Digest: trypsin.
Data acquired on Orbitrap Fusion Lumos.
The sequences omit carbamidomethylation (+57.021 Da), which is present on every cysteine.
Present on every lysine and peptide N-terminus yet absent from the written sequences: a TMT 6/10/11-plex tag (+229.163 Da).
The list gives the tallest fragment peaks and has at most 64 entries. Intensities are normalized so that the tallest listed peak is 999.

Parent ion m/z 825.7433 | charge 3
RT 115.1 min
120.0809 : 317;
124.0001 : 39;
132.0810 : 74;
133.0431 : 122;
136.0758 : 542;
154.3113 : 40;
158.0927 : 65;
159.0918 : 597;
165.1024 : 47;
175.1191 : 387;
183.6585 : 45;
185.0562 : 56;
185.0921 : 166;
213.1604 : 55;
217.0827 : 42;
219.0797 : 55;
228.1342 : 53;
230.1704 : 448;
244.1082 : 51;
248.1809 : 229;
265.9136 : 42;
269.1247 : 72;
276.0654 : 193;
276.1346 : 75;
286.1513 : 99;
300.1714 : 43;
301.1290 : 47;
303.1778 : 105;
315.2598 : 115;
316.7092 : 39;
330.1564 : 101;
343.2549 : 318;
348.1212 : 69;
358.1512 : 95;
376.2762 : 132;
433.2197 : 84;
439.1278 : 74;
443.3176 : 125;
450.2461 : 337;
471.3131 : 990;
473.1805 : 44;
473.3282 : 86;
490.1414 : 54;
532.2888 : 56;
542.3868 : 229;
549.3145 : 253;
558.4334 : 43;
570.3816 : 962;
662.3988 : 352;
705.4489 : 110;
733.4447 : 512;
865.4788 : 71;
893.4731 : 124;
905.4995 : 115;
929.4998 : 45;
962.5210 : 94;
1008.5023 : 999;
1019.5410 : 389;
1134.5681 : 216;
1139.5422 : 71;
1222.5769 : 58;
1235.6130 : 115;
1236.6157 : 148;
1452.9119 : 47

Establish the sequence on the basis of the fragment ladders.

The neutral mass is 2474.208 Da for the 3+ precursor at m/z 825.7433.

Starting from water plus a proton (19.018), the y series reads from the C-terminus:
y1 175.1191: +156.1013 = R
y2 303.1778: +128.0587 = Q
y3 450.2461: +147.0683 = F
y4 549.3145: +99.0684 = V
y5 662.3988: +113.0843 = L/I
y7 905.4995: +243.1007 = maybe D + Q, or E + N, or G + W; order not shown
y8 962.5210: +57.0215 = G
y9 1019.5410: +57.0200 = G
y10 1134.5681: +115.0271 = D
y11 1235.6130: +101.0449 = T
Subtract the last y ion from the whole peptide (MH+): 1239.60 = an unread stretch

Reading from the N-terminal end, the b series starts at a proton (1.007):
b1 343.2549: +342.2476 = L/I with the terminal +229.16
b2 471.3131: +128.0582 = Q
b3 570.3816: +99.0685 = V
b4 733.4447: +163.0631 = Y
b5 893.4731: +160.0284 = C(+57.02)
b6 1008.5023: +115.0292 = D
b7 1139.5422: +131.0399 = M

Given the precursor mass, the b ion at 1139.5422 and the y ion at 1235.6130 break bonds that are 101.07 apart: T

The steps fix LQVYCDMTTDGG[243.1007 Da]LVFQR, where a mass stands for residues that they leave open. Read L as L or I.

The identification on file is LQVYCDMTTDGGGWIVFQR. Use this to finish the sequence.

The gap of 243.1007 is GW, calculated 243.101.
Its calculated mass is 2474.193 Da, and the precursor gives 2474.208.

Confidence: 0.99
Identified fragments: 175.1191 (y1); 303.1778 (y2); 450.2461 (y3); 549.3145 (y4); 662.3988 (y5); 905.4995 (y7); 962.5210 (y8); 1019.5410 (y9); 1134.5681 (y10); 1235.6130 (y11); 343.2549 (b1); 471.3131 (b2); 570.3816 (b3); 733.4447 (b4); 893.4731 (b5); 1008.5023 (b6); 1139.5422 (b7); 158.0927 (y1-NH3); 286.1513 (y2-NH3); 433.2197 (y3-NH3); 532.2888 (y4-NH3); 1222.5769 (b8-H2O); 315.2598 (a1); 443.3176 (a2); 542.3868 (a3); 705.4489 (a4); 865.4788 (a5); 213.1604 (IV internal); 217.0827 (TD internal); 228.1342 (QV internal); 244.1082 (GW internal); 276.0654 (CD internal); 276.1346 (FQ internal); 300.1714 (WI internal); 301.1290 (GGW internal); 348.1212 (DMT internal); 358.1512 (GGGW internal); 439.1278 (YCD internal); 120.0809 (immonium F); 133.0431 (immonium C(cam)); 136.0758 (immonium Y); 159.0918 (immonium W); 230.1704 (intact tag); 1236.6157 (y11 iso1)